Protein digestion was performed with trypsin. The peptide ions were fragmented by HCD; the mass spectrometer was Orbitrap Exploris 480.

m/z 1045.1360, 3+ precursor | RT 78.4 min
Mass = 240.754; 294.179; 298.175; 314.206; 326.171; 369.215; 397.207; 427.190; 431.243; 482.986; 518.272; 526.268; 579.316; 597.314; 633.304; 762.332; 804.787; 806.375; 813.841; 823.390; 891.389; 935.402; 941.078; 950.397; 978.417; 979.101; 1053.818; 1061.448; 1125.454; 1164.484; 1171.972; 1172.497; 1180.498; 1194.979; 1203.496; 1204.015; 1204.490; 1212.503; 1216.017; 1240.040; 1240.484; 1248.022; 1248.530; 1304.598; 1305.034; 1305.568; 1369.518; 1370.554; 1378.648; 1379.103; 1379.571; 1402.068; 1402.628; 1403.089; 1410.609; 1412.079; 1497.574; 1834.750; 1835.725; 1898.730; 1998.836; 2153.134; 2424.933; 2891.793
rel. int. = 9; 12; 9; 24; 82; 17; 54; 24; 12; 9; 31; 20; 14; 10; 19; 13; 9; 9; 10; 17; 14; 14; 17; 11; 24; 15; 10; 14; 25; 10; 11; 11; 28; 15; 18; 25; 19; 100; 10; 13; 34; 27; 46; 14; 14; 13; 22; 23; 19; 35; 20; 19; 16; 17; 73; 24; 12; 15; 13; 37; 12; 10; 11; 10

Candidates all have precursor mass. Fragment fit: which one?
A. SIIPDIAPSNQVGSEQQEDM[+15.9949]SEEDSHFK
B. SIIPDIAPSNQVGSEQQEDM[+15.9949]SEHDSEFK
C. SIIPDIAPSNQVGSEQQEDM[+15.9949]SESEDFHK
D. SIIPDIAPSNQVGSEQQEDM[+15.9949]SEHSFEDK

Final answer: A, SIIPDIAPSNQVGSEQQEDM[+15.9949]SEEDSHFK. Looking at matched b and y ions, we get 16 for A, 13 for B, 13 for C and 12 for D.

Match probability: 0.99
Fragment matches: 294.18 (y2) | 431.24 (y3) | 518.27 (y4) | 633.30 (y5) | 762.33 (y6) | 891.39 (y7) | 978.42 (y8) | 1125.45 (y9) | 1240.48 (y10) | 1369.52 (y11) | 1497.57 (y12) | 1898.73 (y16) | 1212.50 (y21++) | 1248.02 (y22++) | 1410.61 (y25++) | 314.21 (b3) | 1061.45 (y9-CH4SO) | 1834.75 (y16-CH4SO) | 1180.50 (y21-CH4SO++) | 1203.50 (y21-H2O++) | 1216.02 (y22-CH4SO++) | 1402.07 (y25-NH3++) | 1412.08 (b26-NH3++) | 326.17 (internal IPD) | 369.22 (internal IAPS) | 397.21 (internal PDIA) | 1248.53 (y22++ 13C)